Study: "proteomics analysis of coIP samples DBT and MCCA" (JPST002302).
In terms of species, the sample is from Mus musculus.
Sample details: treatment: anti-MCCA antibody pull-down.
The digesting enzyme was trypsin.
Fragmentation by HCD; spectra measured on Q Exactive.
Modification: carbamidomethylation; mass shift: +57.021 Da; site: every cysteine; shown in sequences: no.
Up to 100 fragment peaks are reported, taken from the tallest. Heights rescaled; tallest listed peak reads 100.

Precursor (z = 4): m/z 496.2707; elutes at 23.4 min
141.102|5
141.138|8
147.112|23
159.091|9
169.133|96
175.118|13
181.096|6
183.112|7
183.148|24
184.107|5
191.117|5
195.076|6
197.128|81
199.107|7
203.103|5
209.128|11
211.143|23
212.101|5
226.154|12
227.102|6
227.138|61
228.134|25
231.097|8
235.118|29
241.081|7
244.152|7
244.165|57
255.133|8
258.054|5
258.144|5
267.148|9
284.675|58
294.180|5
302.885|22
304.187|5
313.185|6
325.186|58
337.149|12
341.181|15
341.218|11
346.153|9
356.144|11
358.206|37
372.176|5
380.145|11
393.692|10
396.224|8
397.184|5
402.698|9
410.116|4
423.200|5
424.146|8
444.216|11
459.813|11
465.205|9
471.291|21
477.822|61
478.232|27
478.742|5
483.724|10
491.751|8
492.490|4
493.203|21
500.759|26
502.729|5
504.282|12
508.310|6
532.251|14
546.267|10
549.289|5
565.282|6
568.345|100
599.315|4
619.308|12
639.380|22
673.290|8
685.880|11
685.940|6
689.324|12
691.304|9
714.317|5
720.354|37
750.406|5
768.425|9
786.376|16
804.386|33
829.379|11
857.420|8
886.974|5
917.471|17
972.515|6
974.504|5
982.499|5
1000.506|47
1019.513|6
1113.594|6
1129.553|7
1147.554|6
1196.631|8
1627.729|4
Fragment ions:
| m/z | ion |
|---|---|
| 147.112 | y1 |
| 169.133 | a2 |
| 181.096 | internal-PT-18 |
| 183.148 | internal-PL-28 |
| 184.107 | internal-NP-28 |
| 197.128 | b2 |
| 199.107 | internal-PT |
| 203.103 | internal-TE-28 |
| 211.143 | internal-PL |
| 212.101 | internal-NP |
| 226.154 | y2-18 |
| 227.102 | internal-PE |
| 227.138 | y2-17 |
| 228.134 | internal-LN |
| 231.097 | internal-TE |
| 235.118 | internal-HP |
| 244.165 | y2 |
| 284.675 | y5^2 |
| 294.180 | b3 |
| 325.186 | internal-PLN |
| 341.181 | y3-17 |
| 356.144 | internal-PEE |
| 358.206 | y3 |
| 393.692 | b7^2 |
| 396.224 | internal-APLN |
| 444.216 | b8^2 |
| 465.205 | internal-EHPT |
| 471.291 | y4 |
| 491.751 | b9-18^2 |
| 493.203 | internal-PEEH |
| 500.759 | b9^2 |
| 568.345 | y5 |
| 639.380 | y6 |
| 689.324 | b6 |
| 691.304 | internal-PEEHPT |
| 750.406 | y7-18 |
| 768.425 | y7 |
| 786.376 | b7 |
| 972.515 | a9 |
| 982.499 | b9-18 |
| 1000.506 | b9 |
| 1113.594 | b10 |
| 1196.631 | b11-18 |
Proposed peptides:
- (+26.02)-VAPEEHPTLLTEAPLNPK	highly likely
Calculated monoisotopic mass: 1981.0520 Da
Precursor mass error: +0.8 ppm
Explained intensity: 64%
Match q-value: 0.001
Observed mass: 1981.054 Da